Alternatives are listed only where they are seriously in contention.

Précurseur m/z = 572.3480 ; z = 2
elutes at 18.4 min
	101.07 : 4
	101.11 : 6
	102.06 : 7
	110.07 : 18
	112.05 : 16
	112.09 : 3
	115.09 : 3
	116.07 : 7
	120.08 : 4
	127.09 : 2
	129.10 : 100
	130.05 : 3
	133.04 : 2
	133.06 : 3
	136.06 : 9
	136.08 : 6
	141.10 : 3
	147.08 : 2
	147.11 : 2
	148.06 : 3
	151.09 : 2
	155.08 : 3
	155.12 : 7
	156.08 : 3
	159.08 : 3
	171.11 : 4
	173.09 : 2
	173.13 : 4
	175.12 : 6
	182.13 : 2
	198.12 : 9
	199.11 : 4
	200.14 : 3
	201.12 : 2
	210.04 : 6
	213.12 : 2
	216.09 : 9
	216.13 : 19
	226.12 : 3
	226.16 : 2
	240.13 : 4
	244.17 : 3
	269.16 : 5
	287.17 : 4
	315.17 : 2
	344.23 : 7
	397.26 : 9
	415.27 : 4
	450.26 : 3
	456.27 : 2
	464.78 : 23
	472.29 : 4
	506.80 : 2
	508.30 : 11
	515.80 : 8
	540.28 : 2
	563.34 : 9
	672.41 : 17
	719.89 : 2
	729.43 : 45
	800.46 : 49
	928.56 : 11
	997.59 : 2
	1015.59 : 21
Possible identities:
#1 KSKAGPSSRLL (confidence 0.99)
Mods: none
Molecular formula: C49H90N16O15
Monoisotopic mass: 1142.6772 Da
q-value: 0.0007
Neutral mass: 1142.681 Da
Residues the ladder does not order: P6-R9
Marked peaks: 101.11 [a1], 112.09 [immonium R-NH3], 127.09 [int. GP-CO], 155.08 [int. GP], 198.12 [b2-H2O], 199.11 [b2-NH3], 200.14 [int. KA], 216.13 [b2], 226.12 [int. AGP], 269.16 [int. SKA-H2O], 287.17 [int. SKA], 344.23 [b3], 397.26 [b4-H2O], 415.27 [b4], 450.26 [b9++], 456.27 [y9-NH3++], 464.78 [y9++], 472.29 [b5], 506.80 [b10++], 508.30 [y10++], 563.34 [precursor-H2O++], 672.41 [y6], 729.43 [y7], 800.46 [y8], 928.56 [y9], 997.59 [y10-H2O], 1015.59 [y10]

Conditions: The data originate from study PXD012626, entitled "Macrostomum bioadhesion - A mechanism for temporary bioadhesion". Sample organism: Macrostomum lignano. Protein digestion was performed with Lys-N. Acquired on Q Exactive with HCD.